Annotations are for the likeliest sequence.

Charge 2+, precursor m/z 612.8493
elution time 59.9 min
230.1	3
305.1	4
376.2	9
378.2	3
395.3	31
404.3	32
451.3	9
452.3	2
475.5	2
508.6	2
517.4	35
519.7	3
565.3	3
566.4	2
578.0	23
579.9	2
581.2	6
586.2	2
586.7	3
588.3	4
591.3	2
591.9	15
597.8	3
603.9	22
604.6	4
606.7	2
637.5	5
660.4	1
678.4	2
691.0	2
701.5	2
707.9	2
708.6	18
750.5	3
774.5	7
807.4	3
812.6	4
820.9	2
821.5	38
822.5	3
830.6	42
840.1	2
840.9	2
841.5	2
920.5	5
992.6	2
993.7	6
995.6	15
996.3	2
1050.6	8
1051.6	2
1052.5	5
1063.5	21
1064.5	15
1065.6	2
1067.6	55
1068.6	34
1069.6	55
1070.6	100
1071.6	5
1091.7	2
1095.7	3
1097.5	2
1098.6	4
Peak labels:
395.3 y3
708.6 y6
821.5 y7
404.3 b1
517.4 b2
830.6 b5
993.7 b6
1050.6 b7
378.2 y3-NH3
812.6 b5-H2O
376.2 a1
603.9 p-H2O²⁺
822.5 y7 M+1
1051.6 b7 M+1
Proposed peptide: (tmtpro)-VLPSEYGR
Confidence: 98%
Next best: none close
Precursor error: +0.5 ppm
Bond coverage: 5 of 7
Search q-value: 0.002
From protein: ABC transporter A subfamily member, A8a (Abca8a, A4PBQ7)
Residues: 420-427
Protein's organism: Mus musculus
Neutral mass: 1223.684 Da
Residues the ladder does not order: P3-E5

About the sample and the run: Species of origin: Mus musculus. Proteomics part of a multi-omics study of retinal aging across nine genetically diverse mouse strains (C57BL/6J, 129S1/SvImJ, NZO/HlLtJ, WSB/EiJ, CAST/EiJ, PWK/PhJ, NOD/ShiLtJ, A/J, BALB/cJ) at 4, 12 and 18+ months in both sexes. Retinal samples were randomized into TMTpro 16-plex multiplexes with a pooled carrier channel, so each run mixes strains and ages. Experimental condition: material: retina; mixed conditions: nine mouse strains at 4, 12 and 18 months, both sexes, plus pooled carrier channel. Proteins were proteolysed with trypsin. Tandem mass spectra were obtained on Orbitrap Eclipse by means of CID fragmentation. The fragment scans are low resolution (about ±0.5 m/z).